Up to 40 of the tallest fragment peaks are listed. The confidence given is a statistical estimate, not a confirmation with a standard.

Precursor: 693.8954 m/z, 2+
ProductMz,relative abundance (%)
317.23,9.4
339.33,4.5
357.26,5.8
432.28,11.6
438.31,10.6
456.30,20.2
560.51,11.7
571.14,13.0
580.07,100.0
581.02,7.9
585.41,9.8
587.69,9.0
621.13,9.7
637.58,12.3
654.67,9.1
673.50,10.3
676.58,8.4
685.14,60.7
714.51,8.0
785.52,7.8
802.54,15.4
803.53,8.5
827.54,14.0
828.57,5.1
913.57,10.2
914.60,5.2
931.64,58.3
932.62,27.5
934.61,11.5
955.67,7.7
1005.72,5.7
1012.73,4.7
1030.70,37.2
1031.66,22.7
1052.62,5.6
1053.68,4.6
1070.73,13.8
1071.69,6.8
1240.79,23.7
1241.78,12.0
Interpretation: LDKVEELKDAVK (confidence 99%)
Chemical formula: C61H107N15O21
Monoisotopic mass: 1385.7766 Da
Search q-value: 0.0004
From protein: S-adenosylmethionine synthase (metK, A6QHX0)
Protein positions: 386-397
Protein's organism: Staphylococcus aureus
Measured neutral mass: 1385.776 Da
Residues the ladder does not order: A10-V11
Peak labels: 317.23 -> y3, 339.33 -> b3-18, 357.26 -> b3, 432.28 -> y4, 438.31 -> b4-18, 456.30 -> b4, 560.51 -> y5, 580.07 -> y10^2, 585.41 -> b5, 621.13 -> b11^2, 637.58 -> y11^2, 673.50 -> y6, 685.14 -> p-18^2, 714.51 -> b6, 785.52 -> y7-17, 802.54 -> y7, 803.53 -> y7 13C, 827.54 -> b7, 828.57 -> b7 13C, 913.57 -> y8-18, 931.64 -> y8, 932.62 -> y8 13C, 955.67 -> b8, 1012.73 -> y9-18, 1030.70 -> y9, 1031.66 -> y9 13C, 1052.62 -> b9-18, 1070.73 -> b9, 1071.69 -> b9 13C, 1240.79 -> b11, 1241.78 -> b11 13C

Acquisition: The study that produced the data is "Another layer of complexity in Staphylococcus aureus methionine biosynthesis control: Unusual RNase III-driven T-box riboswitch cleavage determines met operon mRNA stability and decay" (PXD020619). The material is from Staphylococcus aureus subsp. aureus str. Newman. Recorded for this sample: strain: Newman; material: cells; medium: chemically defined medium without methionine; treatment: methionine addition after methionine deprivation; dose: 10 mM methionine. The digesting enzyme was trypsin. Expect fragment mass errors of up to 0.5 m/z.